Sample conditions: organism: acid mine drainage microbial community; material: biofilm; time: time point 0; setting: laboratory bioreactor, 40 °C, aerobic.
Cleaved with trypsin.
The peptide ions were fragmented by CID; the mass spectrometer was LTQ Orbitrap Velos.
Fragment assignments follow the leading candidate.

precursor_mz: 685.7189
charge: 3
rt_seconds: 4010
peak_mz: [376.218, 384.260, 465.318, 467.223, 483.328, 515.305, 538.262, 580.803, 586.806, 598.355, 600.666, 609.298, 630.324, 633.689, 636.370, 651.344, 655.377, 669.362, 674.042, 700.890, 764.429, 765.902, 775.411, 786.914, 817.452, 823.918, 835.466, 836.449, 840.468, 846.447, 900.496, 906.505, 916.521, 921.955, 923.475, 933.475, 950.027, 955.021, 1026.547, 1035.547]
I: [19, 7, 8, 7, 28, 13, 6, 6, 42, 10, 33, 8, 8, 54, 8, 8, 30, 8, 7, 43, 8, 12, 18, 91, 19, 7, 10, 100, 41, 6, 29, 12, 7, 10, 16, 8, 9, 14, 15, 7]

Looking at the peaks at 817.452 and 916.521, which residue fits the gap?
The gap equals 99.069 and corresponds to valine (V), which has a residue mass of 99.068.

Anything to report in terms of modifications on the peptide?
No, none.

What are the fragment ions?
376.218,y3+ +TQK
817.452,y7+
916.521,y8+ +V
515.305,y9++ +I
636.370,y11++ +IE
700.890,y12++ +E
786.914,y14++ +GD
836.449,y15++ +V
900.496,y16++ +K
600.666,y16+++
950.027,y17++ +V
633.689,y17+++
384.260,b4+
483.328,b5+ +V
655.377,b7+ +GD
1026.547,b10+ +EIE
840.468,b16++
955.021,b18++ +TQ
630.324,y5-NH3+
465.318,b5-H2O+

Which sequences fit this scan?
GVVKVGDEIEIVGIRDTQK
Match probability: 99%